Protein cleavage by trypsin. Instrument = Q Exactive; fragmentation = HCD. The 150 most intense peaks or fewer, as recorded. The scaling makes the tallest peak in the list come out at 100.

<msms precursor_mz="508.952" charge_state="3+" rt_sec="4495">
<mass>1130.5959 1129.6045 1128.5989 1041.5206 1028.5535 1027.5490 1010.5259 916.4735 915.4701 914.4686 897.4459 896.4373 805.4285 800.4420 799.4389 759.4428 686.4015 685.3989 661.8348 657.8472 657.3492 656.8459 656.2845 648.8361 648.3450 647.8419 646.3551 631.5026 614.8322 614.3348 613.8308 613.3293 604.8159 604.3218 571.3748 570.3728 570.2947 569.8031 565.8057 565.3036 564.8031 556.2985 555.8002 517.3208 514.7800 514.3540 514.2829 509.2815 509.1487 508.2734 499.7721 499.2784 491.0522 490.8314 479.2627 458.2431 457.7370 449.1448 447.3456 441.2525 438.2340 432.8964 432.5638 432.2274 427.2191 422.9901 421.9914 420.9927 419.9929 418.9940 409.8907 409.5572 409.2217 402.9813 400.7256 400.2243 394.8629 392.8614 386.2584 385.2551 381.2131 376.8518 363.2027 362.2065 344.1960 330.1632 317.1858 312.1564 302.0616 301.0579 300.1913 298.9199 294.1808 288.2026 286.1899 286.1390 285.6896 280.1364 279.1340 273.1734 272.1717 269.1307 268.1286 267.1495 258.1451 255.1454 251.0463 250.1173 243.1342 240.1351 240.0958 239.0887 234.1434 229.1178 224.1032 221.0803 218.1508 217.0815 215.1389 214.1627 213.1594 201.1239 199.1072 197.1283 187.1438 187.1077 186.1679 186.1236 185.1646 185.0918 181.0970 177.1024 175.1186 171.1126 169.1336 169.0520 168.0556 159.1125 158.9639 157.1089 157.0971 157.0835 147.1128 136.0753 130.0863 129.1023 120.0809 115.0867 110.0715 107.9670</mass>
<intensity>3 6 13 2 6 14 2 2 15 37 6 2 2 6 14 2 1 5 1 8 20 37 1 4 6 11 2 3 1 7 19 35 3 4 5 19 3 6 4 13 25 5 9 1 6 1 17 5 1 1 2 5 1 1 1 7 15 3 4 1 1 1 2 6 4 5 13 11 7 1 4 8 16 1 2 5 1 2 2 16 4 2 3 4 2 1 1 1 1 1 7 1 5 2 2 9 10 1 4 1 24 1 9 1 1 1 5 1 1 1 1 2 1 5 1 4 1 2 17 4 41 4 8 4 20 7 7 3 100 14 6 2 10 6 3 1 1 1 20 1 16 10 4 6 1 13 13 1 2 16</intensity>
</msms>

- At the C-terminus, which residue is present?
  R (arginine).

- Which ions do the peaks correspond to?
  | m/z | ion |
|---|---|
| 185.1646 | a2 |
| 213.1594 | b2 |
| 656.8459 | y12++ |
| 914.4686 | y8 |
| 613.3293 | y11++ |
| 564.8031 | y10++ |
| 272.1717 | y2 |
| 657.3492 | y12++ M+1 |
| 187.1438 | internal TI-CO |
| 613.8308 | y11++ M+1 |
| 570.3728 | y5 |
| 215.1389 | internal TI |
| 514.2829 | y9++ |
| 157.0971 | internal SP-CO |
| 385.2551 | y3 |
| 409.2217 | y11+++ |
| 915.4701 | y8 M+1 |
| 457.7370 | y8++ |
| 185.0918 | internal SP |
| 799.4389 | y7 |
| 1027.5490 | y9 |
| 1128.5989 | y10 |
| 565.3036 | y10++ M+1 |
| 647.8419 | y12-H2O++ |
| 175.1186 | y1 |
| 285.6896 | y5++ |
| 268.1286 | internal SPT-H2O |
| 286.1390 | internal SPT |
| 555.8002 | y10-H2O++ |
| 409.5572 | y11+++ M+1 |
| 199.1072 | internal PT |
| 657.8472 | y12++ M+2 |
| 186.1679 | a2 M+1 |
| 300.1913 | b3 |
| 614.3348 | y11++ M+2 |
| 187.1077 | internal VS |
| 458.2431 | y8++ M+1 |
| 171.1126 | internal PT-CO |
| 800.4420 | y7 M+1 |
| 897.4459 | y8-NH3 |
| 1129.6045 | y10 M+1 |
| 648.3450 | y12-H2O++ M+1 |
| 1028.5535 | y9 M+1 |
| 181.0970 | internal PT-H2O |
| 514.7800 | y9++ M+1 |
| 571.3748 | y5 M+1 |
| 400.2243 | y7++ |
| 685.3989 | y6 |
| 556.2985 | y10-H2O++ M+1 |
| 229.1178 | internal ID |
| 565.8057 | y10++ M+2 |
| 201.1239 | internal ID-CO |
| 214.1627 | b2 M+1 |
| 427.2191 | internal PTID |
| 409.8907 | y11+++ M+2 |
| 197.1283 | internal TI-H2O |
| 604.3218 | y11-H2O++ |
| 604.8159 | y11-NH3++ |
| 186.1236 | internal GK |
| 916.4735 | y8 M+2 |
| 400.7256 | y7++ M+1 |
| 1010.5259 | y9-NH3 |
| 386.2584 | y3 M+1 |
| 286.1899 | y5++ M+1 |
| 656.2845 | internal PTIDND |
| 273.1734 | y2 M+1 |
| 255.1454 | y2-NH3 |
| 686.4015 | y6 M+1 |
| 614.8322 | y11++ M+3 |
| 159.1125 | internal VS-CO |
| 312.1564 | internal TID-H2O |
| 330.1632 | internal TID |
| 438.2340 | y12+++ |
| 157.1089 | y1-H2O |
| 269.1307 | internal SPT-H2O M+1 |

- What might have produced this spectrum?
  LVSPTIDNDGKLPR
Estimated confidence: near certain, 99%